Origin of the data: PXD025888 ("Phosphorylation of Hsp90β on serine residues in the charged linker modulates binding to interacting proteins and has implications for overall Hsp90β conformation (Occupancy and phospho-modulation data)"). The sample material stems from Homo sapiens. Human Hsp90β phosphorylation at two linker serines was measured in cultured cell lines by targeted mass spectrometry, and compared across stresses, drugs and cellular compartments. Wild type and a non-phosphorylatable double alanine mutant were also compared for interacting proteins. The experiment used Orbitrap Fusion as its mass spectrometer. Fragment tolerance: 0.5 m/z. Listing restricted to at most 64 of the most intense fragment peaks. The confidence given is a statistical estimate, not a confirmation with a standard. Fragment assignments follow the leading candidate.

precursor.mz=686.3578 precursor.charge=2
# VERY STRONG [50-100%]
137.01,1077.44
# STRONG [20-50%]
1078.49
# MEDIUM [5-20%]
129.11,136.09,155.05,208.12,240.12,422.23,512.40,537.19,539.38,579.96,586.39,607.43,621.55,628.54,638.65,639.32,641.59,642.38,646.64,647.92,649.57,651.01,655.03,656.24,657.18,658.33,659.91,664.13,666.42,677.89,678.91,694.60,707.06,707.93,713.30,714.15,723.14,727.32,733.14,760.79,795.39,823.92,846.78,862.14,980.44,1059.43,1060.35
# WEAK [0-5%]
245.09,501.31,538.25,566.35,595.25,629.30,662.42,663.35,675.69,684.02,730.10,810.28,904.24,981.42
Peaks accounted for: 155.05 = y1, 422.23 = y4, 537.19 = y5, 666.42 = y6, 795.39 = y7, 980.44 = y9, 1077.44 = y10, 539.38 = y10^2+, 607.43 = y11^2+, 137.01 = y1-H2O, 1059.43 = y10-H2O, 981.42 = y9 iso1, 1078.49 = y10 iso1
Putative peptide: SAK(+8.01)PGQEEDGPLK(+8.01), probability 99%
Modified residues: a heavy SILAC label on K3 and a heavy SILAC label on K13 | Precursor error: -0.2 ppm | Matched intensity: 46% | Protein: Transcription initiation factor TFIID subunit 6 (TAF6, P49848) | Protein positions: 167-179